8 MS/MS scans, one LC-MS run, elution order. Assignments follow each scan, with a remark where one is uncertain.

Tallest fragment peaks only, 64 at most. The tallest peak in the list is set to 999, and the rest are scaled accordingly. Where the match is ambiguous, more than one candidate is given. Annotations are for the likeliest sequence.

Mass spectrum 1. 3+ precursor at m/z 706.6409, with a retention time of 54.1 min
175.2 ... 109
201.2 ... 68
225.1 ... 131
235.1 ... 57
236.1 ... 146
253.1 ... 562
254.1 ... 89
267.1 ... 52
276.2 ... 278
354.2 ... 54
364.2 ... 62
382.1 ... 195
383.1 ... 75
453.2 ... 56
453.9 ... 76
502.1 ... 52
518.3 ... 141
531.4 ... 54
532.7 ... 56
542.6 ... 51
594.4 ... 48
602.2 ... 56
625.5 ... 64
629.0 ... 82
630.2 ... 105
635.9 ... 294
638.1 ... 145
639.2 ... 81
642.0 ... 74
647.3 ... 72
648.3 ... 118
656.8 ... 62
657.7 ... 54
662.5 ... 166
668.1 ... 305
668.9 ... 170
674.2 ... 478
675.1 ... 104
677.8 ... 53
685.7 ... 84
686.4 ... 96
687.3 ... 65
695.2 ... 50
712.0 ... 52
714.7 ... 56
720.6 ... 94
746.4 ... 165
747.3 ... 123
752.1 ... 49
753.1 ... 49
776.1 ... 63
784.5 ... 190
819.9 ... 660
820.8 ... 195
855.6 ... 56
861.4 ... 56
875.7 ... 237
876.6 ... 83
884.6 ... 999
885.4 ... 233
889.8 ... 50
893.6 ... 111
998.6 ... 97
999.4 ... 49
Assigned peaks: 175.2 [y1 +R]; 276.2 [y2 +T]; 518.3 [y4 +LE]; 647.3 [y5 +E]; 746.4 [y6 +V]; 861.4 [y7 +D]; 998.6 [y8 +H]; 685.7 [y11²⁺ +TRD]; 253.1 [b2 +DH]; 382.1 [b3 +E]; 453.2 [b4 +A]; 630.2 [y5-NH3]; 720.6 [y12-H3PO4²⁺]; 784.5 [y13-H3PO4²⁺]; 819.9 [y14-H3PO4²⁺]; 884.6 [y15-H3PO4²⁺]; 235.1 [b2-H2O]; 364.2 [b3-H2O]; 638.1 [b11-H3PO4²⁺]; 752.1 [b13-H3PO4²⁺]; 225.1 [a2]; 354.2 [a3]; 674.2 [precursor-H3PO4³⁺]; 999.4 [y8+i]
Best candidate: DHEAQS(+79.97)TRDHDVELETR
Match probability: 0.70
Also possible: DHEAQST(+79.97)RDHDVELETR (confidence 0.25)
Protein match: Probable transporter MCH4 (MCH4, Q08268)
Measured neutral mass: 2116.901 Da

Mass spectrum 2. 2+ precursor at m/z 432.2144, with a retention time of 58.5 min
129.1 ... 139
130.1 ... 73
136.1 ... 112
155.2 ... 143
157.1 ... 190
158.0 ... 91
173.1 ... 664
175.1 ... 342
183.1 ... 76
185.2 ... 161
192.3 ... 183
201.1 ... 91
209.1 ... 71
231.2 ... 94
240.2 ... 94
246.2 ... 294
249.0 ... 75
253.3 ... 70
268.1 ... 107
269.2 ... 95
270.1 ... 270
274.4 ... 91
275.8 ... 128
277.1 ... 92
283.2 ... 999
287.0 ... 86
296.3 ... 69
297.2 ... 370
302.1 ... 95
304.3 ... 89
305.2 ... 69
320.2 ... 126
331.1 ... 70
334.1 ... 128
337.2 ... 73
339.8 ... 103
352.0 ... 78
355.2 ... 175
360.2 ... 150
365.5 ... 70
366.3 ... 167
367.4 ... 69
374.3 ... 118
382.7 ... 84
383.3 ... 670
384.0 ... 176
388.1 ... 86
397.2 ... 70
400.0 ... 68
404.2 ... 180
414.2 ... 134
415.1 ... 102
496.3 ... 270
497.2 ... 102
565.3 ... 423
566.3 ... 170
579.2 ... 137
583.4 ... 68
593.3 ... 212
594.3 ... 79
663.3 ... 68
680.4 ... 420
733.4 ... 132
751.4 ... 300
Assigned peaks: 175.1 [y1 +R]; 246.2 [y2 +A]; 496.3 [y4 +LH]; 663.3 [y5 +S(+79.97)]; 201.1 [b2 +SL]; 157.1 [y1-H2O]; 366.3 [y3-NH3]; 565.3 [y5-H3PO4]; 283.2 [y5-H3PO4²⁺]; 183.1 [b2-H2O]; 270.1 [b3-H3PO4]; 296.3 [b6-H3PO4²⁺]; 173.1 [a2]; 497.2 [y4+i]; 566.3 [y5-H3PO4+i]
Best candidate: SLS(+79.97)LHAR
Match probability: 0.98
Also possible: nothing close
PTMs: phosphorylation on S3
Protein match: BNI1-related protein 1 (BNR1, P40450)
Measured neutral mass: 862.414 Da

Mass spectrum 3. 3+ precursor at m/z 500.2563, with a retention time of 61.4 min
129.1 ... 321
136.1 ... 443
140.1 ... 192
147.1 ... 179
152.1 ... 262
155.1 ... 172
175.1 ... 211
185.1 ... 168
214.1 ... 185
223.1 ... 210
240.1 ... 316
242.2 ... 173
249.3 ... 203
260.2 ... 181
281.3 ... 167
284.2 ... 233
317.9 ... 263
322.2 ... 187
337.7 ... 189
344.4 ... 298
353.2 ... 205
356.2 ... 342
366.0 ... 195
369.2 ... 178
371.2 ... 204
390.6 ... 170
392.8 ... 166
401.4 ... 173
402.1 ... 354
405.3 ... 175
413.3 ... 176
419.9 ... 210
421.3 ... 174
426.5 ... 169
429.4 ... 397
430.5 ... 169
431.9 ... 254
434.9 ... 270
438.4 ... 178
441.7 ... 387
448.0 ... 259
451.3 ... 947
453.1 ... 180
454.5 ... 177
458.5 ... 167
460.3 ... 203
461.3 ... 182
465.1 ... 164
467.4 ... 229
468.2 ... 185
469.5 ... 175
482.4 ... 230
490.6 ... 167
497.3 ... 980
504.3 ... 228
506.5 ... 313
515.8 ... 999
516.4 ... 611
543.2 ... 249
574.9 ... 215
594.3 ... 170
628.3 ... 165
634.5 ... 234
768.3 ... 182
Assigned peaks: 175.1 [y1 +R]; 497.3 [y4 +PKP]; 634.5 [y5 +H]; 431.9 [y7²⁺ +DI]; 467.4 [y8²⁺ +A]; 515.8 [y9²⁺ +P]; 356.2 [b3 +TS(+79.97)S]; 451.3 [b4-H2O]
Best candidate: TS(+79.97)SIPADIHPKPR
Match probability: 0.35
Also possible: T(+79.97)SSIPADIHPKPR (confidence 0.35); TSS(+79.97)IPADIHPKPR (confidence 0.30)
Protein match: Chromosomal passenger complex protein BIR1 (BIR1, P47134)
Measured neutral mass: 1497.747 Da

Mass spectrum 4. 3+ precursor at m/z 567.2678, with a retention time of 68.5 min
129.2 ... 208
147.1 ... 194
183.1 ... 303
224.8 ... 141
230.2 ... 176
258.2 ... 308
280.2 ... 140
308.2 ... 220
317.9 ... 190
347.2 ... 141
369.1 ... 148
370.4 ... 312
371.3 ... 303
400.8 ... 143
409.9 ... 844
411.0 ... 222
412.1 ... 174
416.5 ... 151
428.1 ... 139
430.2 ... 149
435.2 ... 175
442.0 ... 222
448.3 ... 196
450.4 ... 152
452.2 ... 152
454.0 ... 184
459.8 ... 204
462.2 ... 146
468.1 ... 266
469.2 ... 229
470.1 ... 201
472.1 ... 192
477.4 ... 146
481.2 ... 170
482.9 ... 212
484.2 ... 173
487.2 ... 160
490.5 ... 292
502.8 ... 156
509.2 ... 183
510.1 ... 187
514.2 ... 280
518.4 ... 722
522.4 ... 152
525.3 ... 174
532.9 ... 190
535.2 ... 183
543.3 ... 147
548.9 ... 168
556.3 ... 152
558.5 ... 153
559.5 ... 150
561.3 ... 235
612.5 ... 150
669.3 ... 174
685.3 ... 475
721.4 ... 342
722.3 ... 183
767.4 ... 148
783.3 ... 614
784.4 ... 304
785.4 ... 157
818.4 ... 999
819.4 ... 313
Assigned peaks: 147.1 [y1 +K]; 347.2 [y3 +AE]; 448.3 [y4 +T]; 224.8 [y4²⁺]; 561.3 [y5 +L]; 721.4 [y6 +C(+57.02)]; 818.4 [y7 +P]; 409.9 [y7²⁺]; 230.2 [b2 +KT]; 669.3 [b6]; 783.3 [b7 +N]; 442.0 [b8²⁺ +V]; 490.5 [b9²⁺ +P]; 543.3 [y5-H2O]; 685.3 [b7-H3PO4]; 722.3 [y6+i]; 784.4 [b7+i]; 819.4 [y7+i]
Best candidate: KTNS(+79.97)TGNVPC(+57.02)LTAEK
Match probability: 0.60
Also possible: KTNST(+79.97)GNVPC(+57.02)LTAEK (confidence 0.20); KT(+79.97)NSTGNVPC(+57.02)LTAEK (confidence 0.20)
Protein match: Activator of SKN7 protein 10 (ASK10, P48361)
Measured neutral mass: 1698.782 Da

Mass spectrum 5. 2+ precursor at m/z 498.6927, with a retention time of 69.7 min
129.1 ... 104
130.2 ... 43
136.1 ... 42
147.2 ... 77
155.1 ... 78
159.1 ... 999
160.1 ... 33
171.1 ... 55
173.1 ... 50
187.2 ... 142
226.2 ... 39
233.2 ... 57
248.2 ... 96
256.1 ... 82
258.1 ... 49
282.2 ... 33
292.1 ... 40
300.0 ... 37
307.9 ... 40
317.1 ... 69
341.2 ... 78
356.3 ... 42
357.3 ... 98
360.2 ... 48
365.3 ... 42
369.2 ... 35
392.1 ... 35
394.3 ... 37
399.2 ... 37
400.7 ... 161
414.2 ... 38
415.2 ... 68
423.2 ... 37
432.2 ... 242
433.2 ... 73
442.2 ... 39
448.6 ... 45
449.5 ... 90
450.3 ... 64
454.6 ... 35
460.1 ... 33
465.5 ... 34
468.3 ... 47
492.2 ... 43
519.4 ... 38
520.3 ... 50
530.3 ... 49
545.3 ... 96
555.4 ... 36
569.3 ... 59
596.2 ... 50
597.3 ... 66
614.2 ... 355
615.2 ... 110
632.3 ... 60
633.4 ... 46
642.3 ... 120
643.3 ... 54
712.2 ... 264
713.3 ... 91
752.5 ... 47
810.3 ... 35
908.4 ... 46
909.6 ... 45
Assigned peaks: 147.2 [y1 +K]; 248.2 [y2 +T]; 415.2 [y3 +S(+79.97)]; 530.3 [y4 +D]; 810.3 [y6 +S(+79.97)I]; 187.2 [b2 +SV]; 129.1 [y1-H2O]; 317.1 [y3-H3PO4]; 432.2 [y4-H3PO4]; 545.3 [y5-H3PO4]; 712.2 [y6-H3PO4]; 256.1 [b3-H3PO4]; 369.2 [b4-H3PO4]; 752.5 [b7-H3PO4]; 159.1 [a2]; 433.2 [y4-H3PO4+i]; 713.3 [y6-H3PO4+i]
Best candidate: SVS(+79.97)IDS(+79.97)TK
Match probability: 0.90
Also possible: SVS(+79.97)IDST(+79.97)K (confidence 0.05)
PTMs: phosphorylation on S3 and phosphorylation on S6
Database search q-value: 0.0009
Protein match: Protein NSG2 (NSG2, P53898)
Measured neutral mass: 995.371 Da

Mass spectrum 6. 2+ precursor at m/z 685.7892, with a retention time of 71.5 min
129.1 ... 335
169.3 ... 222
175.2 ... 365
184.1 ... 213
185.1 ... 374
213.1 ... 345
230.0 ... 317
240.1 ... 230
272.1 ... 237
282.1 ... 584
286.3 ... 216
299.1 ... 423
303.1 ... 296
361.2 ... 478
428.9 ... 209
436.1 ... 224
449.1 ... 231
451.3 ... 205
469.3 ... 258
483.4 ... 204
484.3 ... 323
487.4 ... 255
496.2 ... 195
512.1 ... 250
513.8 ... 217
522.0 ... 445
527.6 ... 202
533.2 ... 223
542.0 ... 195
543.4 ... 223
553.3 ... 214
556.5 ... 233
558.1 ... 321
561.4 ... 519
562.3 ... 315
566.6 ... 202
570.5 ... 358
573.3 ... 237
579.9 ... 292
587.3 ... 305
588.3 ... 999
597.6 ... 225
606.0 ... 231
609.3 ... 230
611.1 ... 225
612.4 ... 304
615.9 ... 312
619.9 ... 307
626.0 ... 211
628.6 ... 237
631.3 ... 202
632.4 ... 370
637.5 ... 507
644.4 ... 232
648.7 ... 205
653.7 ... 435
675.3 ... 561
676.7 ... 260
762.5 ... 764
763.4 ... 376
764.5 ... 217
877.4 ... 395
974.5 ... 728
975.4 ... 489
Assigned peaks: 175.2 [y1 +R]; 361.2 [y3 +SV]; 561.4 [y5 +SI]; 675.3 [y6 +N]; 762.5 [y7 +S]; 877.4 [y8 +D]; 974.5 [y9 +P]; 628.6 [y11²⁺ +DS(+79.97)]; 230.0 [b2 +ND]; 579.9 [y11-H3PO4²⁺]; 299.1 [b3-H3PO4]; 676.7 [precursor-H2O²⁺]; 763.4 [y7+i]; 975.4 [y9+i]
Best candidate: NDS(+79.97)PDSNSISVR
Match probability: 0.99
Also possible: nothing close
PTMs: phosphorylation on S3
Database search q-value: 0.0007
Protein match: Protein TRI1 (TRI1, Q05024)
Measured neutral mass: 1369.564 Da

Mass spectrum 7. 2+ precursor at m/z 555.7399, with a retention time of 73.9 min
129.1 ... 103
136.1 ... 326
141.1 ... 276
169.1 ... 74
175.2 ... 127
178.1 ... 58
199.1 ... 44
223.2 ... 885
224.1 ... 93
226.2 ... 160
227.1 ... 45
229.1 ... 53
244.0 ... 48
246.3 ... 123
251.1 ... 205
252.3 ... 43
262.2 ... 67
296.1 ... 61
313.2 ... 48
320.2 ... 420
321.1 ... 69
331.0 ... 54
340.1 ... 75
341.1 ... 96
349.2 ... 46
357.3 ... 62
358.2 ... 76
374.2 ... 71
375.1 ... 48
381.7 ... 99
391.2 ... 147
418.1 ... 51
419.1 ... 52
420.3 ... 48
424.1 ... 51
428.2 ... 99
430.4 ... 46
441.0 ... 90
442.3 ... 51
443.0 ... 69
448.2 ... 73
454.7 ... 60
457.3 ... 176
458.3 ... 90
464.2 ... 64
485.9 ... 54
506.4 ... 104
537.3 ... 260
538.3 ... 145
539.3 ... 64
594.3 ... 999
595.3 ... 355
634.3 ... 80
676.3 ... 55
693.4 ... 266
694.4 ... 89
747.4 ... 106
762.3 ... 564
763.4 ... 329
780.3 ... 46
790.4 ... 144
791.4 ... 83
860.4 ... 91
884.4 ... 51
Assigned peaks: 175.2 [y1 +R]; 246.3 [y2 +A]; 374.2 [y3 +Q]; 537.3 [y4 +Y]; 594.3 [y5 +G]; 693.4 [y6 +V]; 860.4 [y7 +S(+79.97)]; 251.1 [b2 +SY]; 418.1 [b3 +S(+79.97)]; 357.3 [y3-NH3]; 676.3 [y6-NH3]; 762.3 [y7-H3PO4]; 320.2 [b3-H3PO4]; 419.1 [b4-H3PO4]; 223.2 [a2]; 136.1 [immonium Y]; 595.3 [y5+i]; 694.4 [y6+i]; 763.4 [y7-H3PO4+i]
Best candidate: SYS(+79.97)VGYQAR
Match probability: 0.95
Also possible: nothing close
PTMs: phosphorylation on S3
Protein match: Choline kinase (CKI1, P20485)
Measured neutral mass: 1109.465 Da

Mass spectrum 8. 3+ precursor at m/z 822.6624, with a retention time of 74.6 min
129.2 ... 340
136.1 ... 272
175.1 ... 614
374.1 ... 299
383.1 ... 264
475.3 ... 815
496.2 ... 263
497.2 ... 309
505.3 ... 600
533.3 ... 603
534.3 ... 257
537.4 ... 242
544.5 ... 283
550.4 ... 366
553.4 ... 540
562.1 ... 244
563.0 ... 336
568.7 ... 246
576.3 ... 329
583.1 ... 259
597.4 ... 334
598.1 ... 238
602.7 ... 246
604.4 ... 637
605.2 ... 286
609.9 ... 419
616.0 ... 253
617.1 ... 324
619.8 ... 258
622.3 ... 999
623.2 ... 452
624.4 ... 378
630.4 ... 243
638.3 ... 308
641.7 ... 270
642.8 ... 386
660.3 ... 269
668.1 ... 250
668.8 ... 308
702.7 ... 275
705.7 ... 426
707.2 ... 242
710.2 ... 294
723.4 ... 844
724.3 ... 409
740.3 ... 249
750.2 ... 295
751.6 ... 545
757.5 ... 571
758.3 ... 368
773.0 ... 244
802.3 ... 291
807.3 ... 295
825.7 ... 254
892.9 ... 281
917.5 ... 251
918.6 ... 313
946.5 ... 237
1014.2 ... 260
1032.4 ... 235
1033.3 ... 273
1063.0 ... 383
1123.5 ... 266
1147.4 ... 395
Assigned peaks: 175.1 [y1 +R]; 374.1 [y3 +AK]; 475.3 [y4 +T]; 622.3 [y5 +F]; 723.4 [y6 +T]; 668.8 [y11²⁺]; 533.3 [b4]; 604.4 [b5 +A]; 1123.5 [y10-H3PO4]; 619.8 [y11-H3PO4²⁺]; 918.6 [y16-H3PO4²⁺]; 917.5 [b8-H3PO4]; 1032.4 [b9-H3PO4]; 773.0 [b13-H3PO4²⁺]; 1033.3 [b18-H3PO4²⁺]; 129.2 [a1]; 136.1 [immonium Y]; 534.3 [b4+i]; 605.2 [b5+i]; 724.3 [y6+i]
Best candidate: RVNYAES(+79.97)DDDDS(+79.97)DTTFTAKR
Match probability: 0.70
Also possible: RVNYAES(+79.97)DDDDSDT(+79.97)TFTAKR (confidence 0.25)
Protein match: DNA mismatch repair protein MSH6 (MSH6, Q03834)
Measured neutral mass: 2464.965 Da

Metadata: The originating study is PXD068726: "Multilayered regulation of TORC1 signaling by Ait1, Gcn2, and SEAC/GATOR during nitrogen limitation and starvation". The sample was taken from Saccharomyces cerevisiae. The study examines how the TORC1 regulators Ait1, Gcn2 and SEAC/GATOR tune TORC1 signalling in budding yeast as cells shift from glutamine to proline medium and then to complete nitrogen starvation. Phosphoproteomics, with total protein measured from the enrichment flow-through, is compared across mutant strains and nitrogen conditions. The digestion used trypsin. Measurements were performed with Orbitrap Fusion Lumos as the instrument. Fragment masses are of low resolution, good to about 0.5 m/z.